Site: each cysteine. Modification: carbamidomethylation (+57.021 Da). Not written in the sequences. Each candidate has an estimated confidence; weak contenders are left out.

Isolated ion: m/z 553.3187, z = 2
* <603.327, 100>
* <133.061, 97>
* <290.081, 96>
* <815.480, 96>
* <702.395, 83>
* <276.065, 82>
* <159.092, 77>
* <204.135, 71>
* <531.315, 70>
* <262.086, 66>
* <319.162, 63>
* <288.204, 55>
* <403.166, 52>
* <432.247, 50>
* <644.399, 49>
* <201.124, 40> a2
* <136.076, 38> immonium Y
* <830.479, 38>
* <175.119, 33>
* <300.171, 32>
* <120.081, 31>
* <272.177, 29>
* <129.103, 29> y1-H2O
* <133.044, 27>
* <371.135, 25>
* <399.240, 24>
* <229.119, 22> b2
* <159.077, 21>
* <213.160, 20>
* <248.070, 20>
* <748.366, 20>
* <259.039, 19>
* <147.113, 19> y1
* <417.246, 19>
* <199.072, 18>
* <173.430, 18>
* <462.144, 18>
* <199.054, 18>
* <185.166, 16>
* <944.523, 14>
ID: DLLLQVYNK
Conf.: 90%
Precursor mass error: +4.5 ppm
Precursor neutral mass: 1104.623 Da
Order taken from the database: D1-L2, L3-N8

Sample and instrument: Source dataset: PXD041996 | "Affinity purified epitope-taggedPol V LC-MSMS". Organism of origin: Arabidopsis thaliana. The sample: strain: T87 cell line; material: cultured cells; genotype: stably expressing 3xFLAG-10xHis-NRPE1 and GFP; extract: anti-FLAG affinity purified Pol V complex; medium: JPL3 medium. The protein sample was treated with trypsin for digestion. Instrument = Q Exactive; fragmentation = HCD.